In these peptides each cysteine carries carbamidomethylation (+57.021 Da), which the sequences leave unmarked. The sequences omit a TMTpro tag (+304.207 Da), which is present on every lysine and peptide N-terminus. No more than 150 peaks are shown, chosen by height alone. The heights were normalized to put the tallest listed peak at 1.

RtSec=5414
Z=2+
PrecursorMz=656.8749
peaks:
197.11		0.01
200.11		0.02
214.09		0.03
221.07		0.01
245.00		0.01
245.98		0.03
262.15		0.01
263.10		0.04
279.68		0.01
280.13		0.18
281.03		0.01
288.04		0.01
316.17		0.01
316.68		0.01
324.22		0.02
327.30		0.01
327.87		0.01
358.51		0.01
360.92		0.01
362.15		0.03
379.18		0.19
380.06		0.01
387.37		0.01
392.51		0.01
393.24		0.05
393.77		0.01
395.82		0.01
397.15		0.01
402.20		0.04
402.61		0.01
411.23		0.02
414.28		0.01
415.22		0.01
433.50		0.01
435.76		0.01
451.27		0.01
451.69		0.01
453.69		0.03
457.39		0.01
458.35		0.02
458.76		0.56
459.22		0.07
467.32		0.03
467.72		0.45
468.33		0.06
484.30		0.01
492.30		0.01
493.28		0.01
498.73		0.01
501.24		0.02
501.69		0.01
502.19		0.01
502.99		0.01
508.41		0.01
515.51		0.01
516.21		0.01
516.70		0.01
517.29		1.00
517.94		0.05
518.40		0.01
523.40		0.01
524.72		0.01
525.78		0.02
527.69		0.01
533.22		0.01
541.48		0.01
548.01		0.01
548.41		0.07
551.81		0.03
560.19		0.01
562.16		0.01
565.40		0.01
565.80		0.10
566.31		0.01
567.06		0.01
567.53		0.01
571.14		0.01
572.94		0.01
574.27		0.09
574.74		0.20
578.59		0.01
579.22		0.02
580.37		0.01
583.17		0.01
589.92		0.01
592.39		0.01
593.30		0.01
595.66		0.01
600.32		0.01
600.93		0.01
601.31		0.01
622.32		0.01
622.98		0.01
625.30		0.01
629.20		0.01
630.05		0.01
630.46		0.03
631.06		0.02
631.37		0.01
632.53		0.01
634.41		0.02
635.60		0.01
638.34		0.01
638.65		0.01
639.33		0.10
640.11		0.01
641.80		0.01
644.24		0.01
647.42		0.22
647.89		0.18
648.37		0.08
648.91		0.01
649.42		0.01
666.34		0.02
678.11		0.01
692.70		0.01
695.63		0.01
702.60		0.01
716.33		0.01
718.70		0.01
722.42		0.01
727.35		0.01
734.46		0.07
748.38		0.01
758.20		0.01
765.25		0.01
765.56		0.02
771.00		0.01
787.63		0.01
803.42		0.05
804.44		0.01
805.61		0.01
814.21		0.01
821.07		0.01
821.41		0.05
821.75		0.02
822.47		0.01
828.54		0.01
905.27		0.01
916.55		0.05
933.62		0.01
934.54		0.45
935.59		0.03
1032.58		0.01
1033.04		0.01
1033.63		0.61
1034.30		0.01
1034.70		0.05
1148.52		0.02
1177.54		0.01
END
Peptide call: SGVVSSIVNF (prob. 0.99)
Mods: only the fixed ones; Elemental formula: C53[13C]7H98N12[15N]2O18; Explained intensity: 36%; Cleavages seen: 6 of 9; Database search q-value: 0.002; Cleavage: one end was not made by the enzyme
Fragment ions: 263.10 y2-17, 280.13 y2, 362.15 y3-17, 379.18 y3, 380.06 y3 M+1, 548.41 b3, 647.42 b4, 647.89 precursor-18^2, 734.46 b5, 803.42 b6-18, 804.44 b6-18 M+1, 821.41 b6, 916.55 b7-18, 934.54 b7, 935.59 b7 M+1, 1033.63 b8

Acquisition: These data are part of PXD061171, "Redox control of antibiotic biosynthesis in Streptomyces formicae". The sample was prepared from Streptomyces formicae. Digestion: trypsin. MS instrument: Orbitrap Eclipse | fragmentation: CID. Low-resolution MS/MS; allow 0.5 m/z on fragment masses.